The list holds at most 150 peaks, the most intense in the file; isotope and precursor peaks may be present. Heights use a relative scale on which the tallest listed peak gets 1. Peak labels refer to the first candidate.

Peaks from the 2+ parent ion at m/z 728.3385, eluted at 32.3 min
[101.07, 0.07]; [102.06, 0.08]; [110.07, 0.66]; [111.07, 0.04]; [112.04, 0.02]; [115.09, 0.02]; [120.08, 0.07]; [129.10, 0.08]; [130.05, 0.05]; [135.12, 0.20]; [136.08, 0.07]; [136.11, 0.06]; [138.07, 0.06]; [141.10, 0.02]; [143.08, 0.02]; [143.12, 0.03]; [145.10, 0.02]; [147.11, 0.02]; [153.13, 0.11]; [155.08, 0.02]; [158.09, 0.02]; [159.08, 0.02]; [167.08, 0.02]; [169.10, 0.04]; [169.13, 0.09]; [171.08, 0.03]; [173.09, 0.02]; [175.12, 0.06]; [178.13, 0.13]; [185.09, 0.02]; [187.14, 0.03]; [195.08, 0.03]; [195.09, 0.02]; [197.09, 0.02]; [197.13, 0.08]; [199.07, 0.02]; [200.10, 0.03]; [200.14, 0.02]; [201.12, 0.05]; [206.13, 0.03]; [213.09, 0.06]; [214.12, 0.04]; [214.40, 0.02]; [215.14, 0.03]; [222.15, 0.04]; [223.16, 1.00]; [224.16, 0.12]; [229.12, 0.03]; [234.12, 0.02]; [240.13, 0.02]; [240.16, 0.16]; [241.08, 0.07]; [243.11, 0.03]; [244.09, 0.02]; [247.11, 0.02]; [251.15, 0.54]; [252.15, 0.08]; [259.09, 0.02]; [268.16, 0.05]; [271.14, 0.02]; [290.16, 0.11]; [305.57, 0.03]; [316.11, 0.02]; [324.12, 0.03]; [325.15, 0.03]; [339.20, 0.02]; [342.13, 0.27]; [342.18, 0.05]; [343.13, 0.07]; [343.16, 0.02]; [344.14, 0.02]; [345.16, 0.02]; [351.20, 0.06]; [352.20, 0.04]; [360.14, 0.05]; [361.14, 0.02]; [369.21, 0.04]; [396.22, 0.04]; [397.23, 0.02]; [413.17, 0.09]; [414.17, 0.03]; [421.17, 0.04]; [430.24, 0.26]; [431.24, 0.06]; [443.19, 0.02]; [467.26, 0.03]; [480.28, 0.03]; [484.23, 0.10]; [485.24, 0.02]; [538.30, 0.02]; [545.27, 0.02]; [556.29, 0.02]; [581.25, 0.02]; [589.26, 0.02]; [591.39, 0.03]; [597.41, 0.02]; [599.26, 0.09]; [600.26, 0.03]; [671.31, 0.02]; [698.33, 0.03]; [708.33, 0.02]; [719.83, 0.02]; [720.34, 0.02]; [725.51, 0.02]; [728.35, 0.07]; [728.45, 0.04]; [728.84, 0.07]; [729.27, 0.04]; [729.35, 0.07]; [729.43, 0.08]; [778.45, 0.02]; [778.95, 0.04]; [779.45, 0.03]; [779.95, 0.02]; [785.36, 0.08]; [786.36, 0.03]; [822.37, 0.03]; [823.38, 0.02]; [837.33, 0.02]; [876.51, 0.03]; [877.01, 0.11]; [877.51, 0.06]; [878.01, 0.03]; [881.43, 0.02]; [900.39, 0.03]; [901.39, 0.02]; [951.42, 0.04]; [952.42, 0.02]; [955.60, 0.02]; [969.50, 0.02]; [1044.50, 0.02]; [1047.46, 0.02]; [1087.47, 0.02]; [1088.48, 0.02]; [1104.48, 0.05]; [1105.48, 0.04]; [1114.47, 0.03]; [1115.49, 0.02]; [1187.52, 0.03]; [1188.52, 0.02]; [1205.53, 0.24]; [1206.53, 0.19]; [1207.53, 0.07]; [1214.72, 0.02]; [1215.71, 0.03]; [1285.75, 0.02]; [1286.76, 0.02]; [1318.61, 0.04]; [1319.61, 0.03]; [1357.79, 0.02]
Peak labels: y1 153.13, y2 240.16, y3 369.21, y4 484.23, y5 599.26, y6 698.33, y7 785.36, y8 900.39, y9 1047.46, y10 1104.48, y11 1205.53, y12 1318.61, b2 251.15, b5 556.29, b6 671.31, b10 1087.47, y1-H2O 135.12, y1-NH3 136.11, y2-H2O 222.15, y3-H2O 351.20, y5-H2O 581.25, y11-H2O 1187.52, a2 223.16, int. TG 159.08, int. IT-CO 187.14, int. IT-H2O 197.13, int. IT 215.14, int. TGFD 421.17, imm(E) 102.06, imm(H) 110.07, imm(F) 120.08, imm(H) 13C 111.07, a2 13C 224.16, b2 13C 252.15, y4 13C 485.24, y5 13C 600.26, y7 13C 786.36, y8 13C 901.39, b10 13C 1088.48, y10 13C 1105.48, y11-H2O 13C 1188.52, y11 13C 1206.53, y11 13C2 1207.53, y12 13C 1319.61
Assignment: HITGFDSVDDESK(+6) [high, 99%]
Chemical formula: C55[13C]6H92N16O25
Precursor error: +0.3 ppm
Share of listed intensity explained: 53%
Bonds covered: 12 of 12
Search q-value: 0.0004
Organism: Mus musculus
Measured neutral mass: 1454.662 Da
Stretches of unproven order: none

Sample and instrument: The sample analysed here came from Mus musculus. Experimental condition: treatment: pulsed SILAC heavy lysine diet. The protease here was trypsin. The fragmentation method was HCD.